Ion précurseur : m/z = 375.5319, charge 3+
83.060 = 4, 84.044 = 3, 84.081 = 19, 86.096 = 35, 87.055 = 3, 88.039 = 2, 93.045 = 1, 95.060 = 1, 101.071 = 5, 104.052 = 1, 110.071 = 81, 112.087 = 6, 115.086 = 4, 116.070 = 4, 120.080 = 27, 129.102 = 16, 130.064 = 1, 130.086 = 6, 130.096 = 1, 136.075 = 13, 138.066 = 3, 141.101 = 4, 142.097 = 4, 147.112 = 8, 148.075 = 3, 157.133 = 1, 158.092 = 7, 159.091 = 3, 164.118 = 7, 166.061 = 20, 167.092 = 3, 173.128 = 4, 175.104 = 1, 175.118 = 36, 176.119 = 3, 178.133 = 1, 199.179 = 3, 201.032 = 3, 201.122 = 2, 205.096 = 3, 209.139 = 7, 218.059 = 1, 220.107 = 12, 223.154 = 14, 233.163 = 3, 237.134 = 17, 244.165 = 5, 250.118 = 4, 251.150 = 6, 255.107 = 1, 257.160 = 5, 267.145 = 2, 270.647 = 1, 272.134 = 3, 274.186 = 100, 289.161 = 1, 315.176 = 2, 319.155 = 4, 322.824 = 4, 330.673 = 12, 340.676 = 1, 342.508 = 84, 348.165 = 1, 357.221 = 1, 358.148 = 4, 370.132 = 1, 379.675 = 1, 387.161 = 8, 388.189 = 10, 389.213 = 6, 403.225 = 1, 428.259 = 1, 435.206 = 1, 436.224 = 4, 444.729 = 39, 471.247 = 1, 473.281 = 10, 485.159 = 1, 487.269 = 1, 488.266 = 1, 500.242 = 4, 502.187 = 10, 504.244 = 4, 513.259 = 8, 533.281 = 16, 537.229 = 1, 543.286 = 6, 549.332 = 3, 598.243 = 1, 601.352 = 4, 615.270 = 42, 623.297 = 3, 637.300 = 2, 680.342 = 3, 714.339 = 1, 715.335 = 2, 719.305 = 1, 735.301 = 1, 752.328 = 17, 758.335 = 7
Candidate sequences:
- VHIDRDDVR, 0.99
Chemical formula: C46H77N17O16 | Monoisotopic mass: 1123.5734 Da | Precursor error: +0.4 ppm | Matched intensity: 58% | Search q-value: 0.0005 | Protein match: NPTN (MEDL_52578, A0A8S3UDJ7) | Order not shown by the fragments: none
Interpreted peaks: 274.186 -> y2+, 342.508 -> y8+++, 110.071 -> imm H, 444.729 -> y7++, 175.118 -> y1+, 86.096 -> imm L/I, 237.134 -> b2+, 223.154 -> internal HI-CO, 330.673 -> y5++, 388.189 -> y6++, 502.187 -> internal DRDD, 513.259 -> y8++, 387.161 -> internal DRD, 209.139 -> a2+, 158.092 -> y1-NH3+, 758.335 -> y6-NH3+, 112.087 -> imm R-NH3, 251.150 -> internal HI, 389.213 -> y3+, 257.160 -> y2-NH3+, 500.242 -> internal IDRD, 504.244 -> y4+, 272.134 -> internal DR, 88.039 -> imm D, 379.675 -> y6-NH3++

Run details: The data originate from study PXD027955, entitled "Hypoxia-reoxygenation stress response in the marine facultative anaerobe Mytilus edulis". Sampled organism(s): Mytilus edulis. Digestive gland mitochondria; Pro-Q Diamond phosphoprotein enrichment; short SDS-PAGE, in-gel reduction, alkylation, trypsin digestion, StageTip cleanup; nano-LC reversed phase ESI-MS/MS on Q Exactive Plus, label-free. Sample conditions: material: digestive gland mitochondria; extract: phosphoprotein enrichment; treatment: normoxic control. The digesting enzyme was trypsin.